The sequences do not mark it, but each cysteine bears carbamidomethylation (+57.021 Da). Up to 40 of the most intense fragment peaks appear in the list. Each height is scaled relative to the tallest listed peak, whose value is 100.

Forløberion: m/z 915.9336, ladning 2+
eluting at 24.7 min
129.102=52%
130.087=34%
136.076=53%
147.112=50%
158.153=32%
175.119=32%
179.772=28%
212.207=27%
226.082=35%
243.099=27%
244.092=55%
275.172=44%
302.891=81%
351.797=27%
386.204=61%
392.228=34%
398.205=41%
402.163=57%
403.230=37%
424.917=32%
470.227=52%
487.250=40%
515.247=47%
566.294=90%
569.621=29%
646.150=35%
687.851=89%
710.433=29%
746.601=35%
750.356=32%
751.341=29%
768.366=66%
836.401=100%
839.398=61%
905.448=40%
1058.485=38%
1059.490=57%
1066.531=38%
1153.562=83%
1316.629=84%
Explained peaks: 147.112 = y1 | 275.172 = y2 | 403.230 = y3 | 566.294 = y4 | 768.366 = y5 | 839.398 = y6 | 1066.531 = y8 | 1153.562 = y9 | 1316.629 = y10 | 402.163 = b4 | 515.247 = b5 | 129.102 = y1-H2O | 130.087 = y1-NH3 | 386.204 = y3-NH3 | 751.341 = y5-NH3 | 487.250 = a5 | 226.082 = int EN-H2O | 244.092 = int EN | 136.076 = Imm-Y
Shortlist:
#1 ASENIYSNLAW[Oxidation]YQQK [90%]
Calculated monoisotopic mass: 1829.8584 Da; Precursor mass error: -3.2 ppm; Measured neutral mass: 1829.853 Da; Stretches of unproven order: A1-N4, N8-L9

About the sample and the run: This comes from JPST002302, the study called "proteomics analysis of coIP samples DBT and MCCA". The biological material was derived from Mus musculus. Recorded for this sample: treatment: IgG control pull-down. The proteins were cleaved with trypsin. The instrument was Q Exactive, and the fragmentation method was HCD.